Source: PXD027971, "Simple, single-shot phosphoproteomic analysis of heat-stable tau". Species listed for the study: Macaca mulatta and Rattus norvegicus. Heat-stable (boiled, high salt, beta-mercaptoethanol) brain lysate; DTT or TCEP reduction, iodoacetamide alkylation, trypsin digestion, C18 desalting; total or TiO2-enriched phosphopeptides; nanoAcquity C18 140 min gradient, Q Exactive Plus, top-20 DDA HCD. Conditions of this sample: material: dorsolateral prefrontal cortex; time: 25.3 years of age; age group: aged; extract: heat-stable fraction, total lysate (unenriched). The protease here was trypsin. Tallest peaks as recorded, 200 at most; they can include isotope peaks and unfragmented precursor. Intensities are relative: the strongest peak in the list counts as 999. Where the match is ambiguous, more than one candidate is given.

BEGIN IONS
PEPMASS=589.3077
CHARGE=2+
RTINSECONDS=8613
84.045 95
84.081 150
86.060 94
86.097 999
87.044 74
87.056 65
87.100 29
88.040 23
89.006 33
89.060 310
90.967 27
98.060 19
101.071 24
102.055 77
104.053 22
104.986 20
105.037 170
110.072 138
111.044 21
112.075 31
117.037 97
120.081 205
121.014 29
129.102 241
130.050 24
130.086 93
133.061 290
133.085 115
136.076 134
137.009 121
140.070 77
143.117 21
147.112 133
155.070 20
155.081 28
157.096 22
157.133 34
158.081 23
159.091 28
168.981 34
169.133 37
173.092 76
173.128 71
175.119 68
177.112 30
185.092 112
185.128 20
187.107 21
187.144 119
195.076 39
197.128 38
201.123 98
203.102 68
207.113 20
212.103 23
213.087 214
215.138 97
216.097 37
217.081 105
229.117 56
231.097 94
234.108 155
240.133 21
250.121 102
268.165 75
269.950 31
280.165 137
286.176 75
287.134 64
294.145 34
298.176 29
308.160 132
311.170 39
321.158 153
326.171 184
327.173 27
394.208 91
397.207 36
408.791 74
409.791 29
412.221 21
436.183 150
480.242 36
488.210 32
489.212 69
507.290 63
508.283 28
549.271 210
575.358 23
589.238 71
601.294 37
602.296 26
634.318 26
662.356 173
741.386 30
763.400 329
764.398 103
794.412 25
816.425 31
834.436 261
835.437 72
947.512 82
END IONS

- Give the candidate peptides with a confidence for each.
  ETLATLLDACK - near certain, 99%

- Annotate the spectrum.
  y1 147.112
y2 250.121
y3 321.158
y4 436.183
y5 549.271
y6 662.356
y7 763.400
y8 834.436
y9 947.512
b2 231.097
y1-H2O 129.102
y1-NH3 130.086
y8-H2O 816.425
b2-H2O 213.087
b3-H2O 326.171
b4-H2O 397.207
a1 102.055
a2 203.102
int(TLA-H2O) 268.165
int(TLA) 286.176
imm E-H2O 84.045
imm K-NH3 84.081
imm L/I 86.097
imm D 88.040
imm L/I iso1 87.100
b3-H2O iso1 327.173
y7 iso1 764.398
y8 iso1 835.437

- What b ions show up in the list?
  b2.

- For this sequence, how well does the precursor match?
  The error is -4.4 ppm relative to the theoretical m/z of 589.3103.